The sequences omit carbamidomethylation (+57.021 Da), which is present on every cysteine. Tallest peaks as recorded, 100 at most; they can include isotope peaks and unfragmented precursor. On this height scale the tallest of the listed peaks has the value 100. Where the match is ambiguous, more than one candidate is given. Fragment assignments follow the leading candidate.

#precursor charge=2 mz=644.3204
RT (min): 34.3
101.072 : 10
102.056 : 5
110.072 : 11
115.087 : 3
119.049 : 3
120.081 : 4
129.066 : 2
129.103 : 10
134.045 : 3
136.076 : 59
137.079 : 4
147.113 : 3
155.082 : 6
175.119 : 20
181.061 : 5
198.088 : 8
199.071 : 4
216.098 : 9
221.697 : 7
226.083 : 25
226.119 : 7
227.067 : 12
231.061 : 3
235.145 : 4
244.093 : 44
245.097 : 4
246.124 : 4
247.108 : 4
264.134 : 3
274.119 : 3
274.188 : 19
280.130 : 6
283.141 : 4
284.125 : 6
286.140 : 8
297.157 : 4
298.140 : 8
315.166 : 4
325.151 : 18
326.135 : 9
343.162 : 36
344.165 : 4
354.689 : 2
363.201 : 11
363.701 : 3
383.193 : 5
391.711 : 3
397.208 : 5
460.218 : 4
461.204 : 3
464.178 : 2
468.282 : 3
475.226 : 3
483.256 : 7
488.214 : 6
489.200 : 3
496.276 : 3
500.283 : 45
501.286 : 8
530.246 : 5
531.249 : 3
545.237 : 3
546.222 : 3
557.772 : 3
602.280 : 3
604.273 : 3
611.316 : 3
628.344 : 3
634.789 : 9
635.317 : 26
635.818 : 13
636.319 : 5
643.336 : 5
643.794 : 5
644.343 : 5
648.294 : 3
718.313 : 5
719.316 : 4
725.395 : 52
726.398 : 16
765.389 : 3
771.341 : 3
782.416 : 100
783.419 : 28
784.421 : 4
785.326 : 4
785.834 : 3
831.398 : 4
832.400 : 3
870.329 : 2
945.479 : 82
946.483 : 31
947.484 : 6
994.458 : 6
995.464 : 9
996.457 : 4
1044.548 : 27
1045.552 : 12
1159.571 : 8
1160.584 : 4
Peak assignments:
101.072 → a1
136.076 → imm. Y
137.079 → imm. Y isotope
155.082 → internal GP
175.119 → y1
216.098 → a2
226.083 → b2-H2O
226.119 → internal PQ
227.067 → b2-NH3
244.093 → b2
245.097 → b2 isotope
274.188 → y2
283.141 → internal GPQ
315.166 → a3
325.151 → b3-H2O
326.135 → b3-NH3
343.162 → b3
344.165 → b3 isotope
354.689 → y6-NH3(2+)
363.201 → y6(2+)
363.701 → y6(2+) isotope
391.711 → y7(2+)
483.256 → y4-NH3
488.214 → b4-H2O
489.200 → b4-NH3
500.283 → y4
501.286 → y4 isotope
545.237 → b5-H2O
546.222 → b5-NH3
611.316 → y5-NH3
628.344 → y5
635.317 → precursor-H2O(2+)
635.818 → precursor-H2O(2+) isotope
636.319 → precursor-H2O(2+) 2nd isotope
725.395 → y6
726.398 → y6 isotope
765.389 → y7-NH3
782.416 → y7
783.419 → y7 isotope
784.421 → y7 2nd isotope
945.479 → y8
946.483 → y8 isotope
947.484 → y8 2nd isotope
1044.548 → y9
1045.552 → y9 isotope
1159.571 → y10
1160.584 → y10 isotope
Possible sequences: {"QDVYGPQPQ[+0.9840]VR": "99%"}
Elemental formula: C56H86N16O19
Theoretical neutral mass: 1286.6255 Da
Intensity explained: 77%
Organism: Homo sapiens
Observed mass: 1286.626 Da

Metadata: Species: Homo sapiens. Recorded for this sample: material: kidney tissue; method: LC-MS/MS, Q Exactive HF. The digestion used trypsin. Fragmented using HCD.